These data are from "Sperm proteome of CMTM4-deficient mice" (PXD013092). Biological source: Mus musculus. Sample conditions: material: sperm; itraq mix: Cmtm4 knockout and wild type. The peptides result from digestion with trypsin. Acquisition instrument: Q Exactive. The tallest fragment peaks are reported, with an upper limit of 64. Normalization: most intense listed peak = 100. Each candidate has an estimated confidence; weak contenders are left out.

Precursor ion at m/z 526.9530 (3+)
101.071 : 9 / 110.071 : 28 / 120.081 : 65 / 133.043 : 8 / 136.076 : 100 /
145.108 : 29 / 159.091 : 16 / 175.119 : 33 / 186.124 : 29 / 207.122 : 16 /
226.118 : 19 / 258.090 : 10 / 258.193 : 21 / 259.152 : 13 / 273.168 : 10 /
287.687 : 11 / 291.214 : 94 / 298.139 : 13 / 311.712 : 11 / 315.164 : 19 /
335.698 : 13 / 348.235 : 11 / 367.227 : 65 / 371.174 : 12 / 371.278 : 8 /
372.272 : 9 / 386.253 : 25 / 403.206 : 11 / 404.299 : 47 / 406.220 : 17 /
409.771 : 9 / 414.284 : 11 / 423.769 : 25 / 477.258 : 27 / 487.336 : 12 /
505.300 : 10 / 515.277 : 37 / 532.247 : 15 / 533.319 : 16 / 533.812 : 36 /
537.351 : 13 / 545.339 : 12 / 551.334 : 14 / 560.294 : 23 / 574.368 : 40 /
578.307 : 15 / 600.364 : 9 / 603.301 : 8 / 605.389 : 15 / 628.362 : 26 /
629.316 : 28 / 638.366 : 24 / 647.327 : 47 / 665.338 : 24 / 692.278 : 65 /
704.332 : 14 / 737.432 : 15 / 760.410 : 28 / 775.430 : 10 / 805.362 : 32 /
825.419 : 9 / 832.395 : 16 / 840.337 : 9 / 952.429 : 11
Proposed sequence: [iTRAQ4plex]-NFATSLYSM[Oxidation]IK[iTRAQ4plex] (prob. 0.99)
Modifications: an iTRAQ 4-plex tag on the N-terminus, oxidation on M9 and an iTRAQ 4-plex tag on K11
Elemental formula: C66[13C]6H115N15[15N]2O20S
Calculated monoisotopic mass: 1577.8367 Da
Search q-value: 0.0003
Source protein: Annexin A5 (Anxa5, P48036)
Position in protein: 289-299
Residues the ladder does not order: L6-Y7
Peak labels:
- 291.214: y(1)
- 404.299: y(2)
- 551.334: y(3)
- 638.366: y(4)
- 259.152: b(1)
- 406.220: b(2)
- 477.258: b(3)
- 578.307: b(4)
- 665.338: b(5)
- 487.336: y(3)-64
- 574.368: y(4)-64
- 737.432: y(5)-64
- 560.294: b(4)-18
- 647.327: b(5)-18
- 760.410: b(6)-18
- 120.081: F immonium
- 136.076: Y immonium
- 145.108: tag ion